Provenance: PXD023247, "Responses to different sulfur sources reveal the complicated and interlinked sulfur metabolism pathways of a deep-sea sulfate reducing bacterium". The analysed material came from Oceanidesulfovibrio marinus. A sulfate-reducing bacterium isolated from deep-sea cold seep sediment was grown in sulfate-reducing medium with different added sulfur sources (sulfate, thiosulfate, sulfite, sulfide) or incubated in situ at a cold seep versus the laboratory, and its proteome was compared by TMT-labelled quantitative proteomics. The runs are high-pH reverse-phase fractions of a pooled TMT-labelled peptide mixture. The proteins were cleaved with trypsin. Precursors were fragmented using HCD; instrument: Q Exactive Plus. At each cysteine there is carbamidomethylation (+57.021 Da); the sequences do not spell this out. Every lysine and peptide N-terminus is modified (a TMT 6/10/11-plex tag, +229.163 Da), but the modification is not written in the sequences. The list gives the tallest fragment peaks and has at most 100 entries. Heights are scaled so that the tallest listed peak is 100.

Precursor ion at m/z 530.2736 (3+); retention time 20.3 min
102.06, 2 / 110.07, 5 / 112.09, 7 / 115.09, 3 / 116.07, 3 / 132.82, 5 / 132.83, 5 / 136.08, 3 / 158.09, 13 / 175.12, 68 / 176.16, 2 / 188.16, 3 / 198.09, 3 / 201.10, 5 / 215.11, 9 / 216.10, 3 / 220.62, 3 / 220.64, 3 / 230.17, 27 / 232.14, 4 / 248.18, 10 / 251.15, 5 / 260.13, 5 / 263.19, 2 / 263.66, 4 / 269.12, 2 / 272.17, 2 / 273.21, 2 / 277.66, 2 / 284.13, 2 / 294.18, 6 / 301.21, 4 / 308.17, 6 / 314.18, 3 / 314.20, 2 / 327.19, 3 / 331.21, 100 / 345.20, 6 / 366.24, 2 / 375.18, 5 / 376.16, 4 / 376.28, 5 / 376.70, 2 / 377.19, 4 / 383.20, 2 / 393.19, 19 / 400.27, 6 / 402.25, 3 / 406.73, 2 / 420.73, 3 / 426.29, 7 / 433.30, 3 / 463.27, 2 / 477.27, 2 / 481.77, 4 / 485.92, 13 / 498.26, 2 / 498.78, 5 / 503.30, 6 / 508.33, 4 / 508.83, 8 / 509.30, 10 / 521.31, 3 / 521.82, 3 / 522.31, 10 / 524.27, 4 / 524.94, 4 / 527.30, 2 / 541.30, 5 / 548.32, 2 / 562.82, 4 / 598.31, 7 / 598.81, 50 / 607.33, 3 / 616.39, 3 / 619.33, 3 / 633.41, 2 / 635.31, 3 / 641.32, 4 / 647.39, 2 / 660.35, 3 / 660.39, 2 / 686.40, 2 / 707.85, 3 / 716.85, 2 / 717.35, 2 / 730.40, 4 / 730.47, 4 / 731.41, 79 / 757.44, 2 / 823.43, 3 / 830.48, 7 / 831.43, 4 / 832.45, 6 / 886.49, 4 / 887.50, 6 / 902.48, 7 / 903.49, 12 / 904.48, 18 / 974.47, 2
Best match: DRNPGALQDW[Dioxidation]R
Estimated probability: 0.90
Formula: C64[13C]4H106N21[15N]O22; Mass error: +2.1 ppm; Bonds covered: 8 of 10; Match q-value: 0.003; Protein: 4-alpha-glucanotransferase (malQ, A0A6P1ZBY7); Protein positions: 168-178; Organism: Oceanidesulfovibrio marinus; Residues whose order the peaks leave open: P4-A6
Assignments: 175.12 [y1], 598.81 [b9^2], 230.17 [cleaved tag], 393.19 [y2], 158.09 [y1-NH3], 598.31 [b3-NH3], 112.09 [imm. R-NH3], 308.17 [b3^2], 345.20 [b1], 541.30 [b8^2], 251.15 [b2^2], 375.18 [y2-H2O], 524.27 [parent-H2O^3], 376.16 [y2-NH3], 420.73 [b6^2], 707.85 [b10^2], 823.43 [b6-NH3], 477.27 [b7^2], 974.47 [y8], 376.70 [b5-NH3^2], 269.12 [internal NPG]